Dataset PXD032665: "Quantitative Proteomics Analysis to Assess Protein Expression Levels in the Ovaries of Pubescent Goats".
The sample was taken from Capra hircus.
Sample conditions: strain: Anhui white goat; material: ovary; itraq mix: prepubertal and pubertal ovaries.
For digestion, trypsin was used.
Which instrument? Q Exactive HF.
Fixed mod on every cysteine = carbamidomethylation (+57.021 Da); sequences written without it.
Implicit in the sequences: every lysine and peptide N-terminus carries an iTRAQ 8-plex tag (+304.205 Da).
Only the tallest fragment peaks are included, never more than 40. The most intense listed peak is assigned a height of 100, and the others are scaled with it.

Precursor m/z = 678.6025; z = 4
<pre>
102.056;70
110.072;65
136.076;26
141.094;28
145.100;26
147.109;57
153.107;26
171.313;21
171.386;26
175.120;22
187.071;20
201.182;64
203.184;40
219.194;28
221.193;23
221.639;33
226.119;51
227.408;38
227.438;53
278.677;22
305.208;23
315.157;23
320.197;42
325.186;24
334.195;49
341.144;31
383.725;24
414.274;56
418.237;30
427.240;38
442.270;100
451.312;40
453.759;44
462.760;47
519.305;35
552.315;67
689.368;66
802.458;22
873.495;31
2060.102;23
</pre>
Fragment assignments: 102.056 -> imm(E); 110.072 -> imm(H); 136.076 -> imm(Y); 175.120 -> y1+; 187.071 -> GE internal; 221.639 -> b1++; 226.119 -> PQ internal; 325.186 -> b3-H2O++; 334.195 -> b3++; 383.725 -> b4++; 414.274 -> a1+; 418.237 -> b5-H2O++; 427.240 -> b5++; 442.270 -> b1+; 453.759 -> b6-H2O++; 462.760 -> b6++; 519.305 -> b7++; 552.315 -> y4+; 689.368 -> y5+; 802.458 -> y6+; 873.495 -> y7+
Proposed sequence: HPQVSALLGEEDEEALHYLTR [confident, 99%]
Mods: only the fixed ones | Formula: C112[13C]7H187N32[15N]O39 | Precursor mass error: -2.2 ppm | Intensity explained: 59% | Bonds covered: 11 of 20 | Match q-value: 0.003 | Precursor neutral mass: 2710.381 Da | Order not fixed by the main ion series: P2-Q3, L8-E14, Y18-T20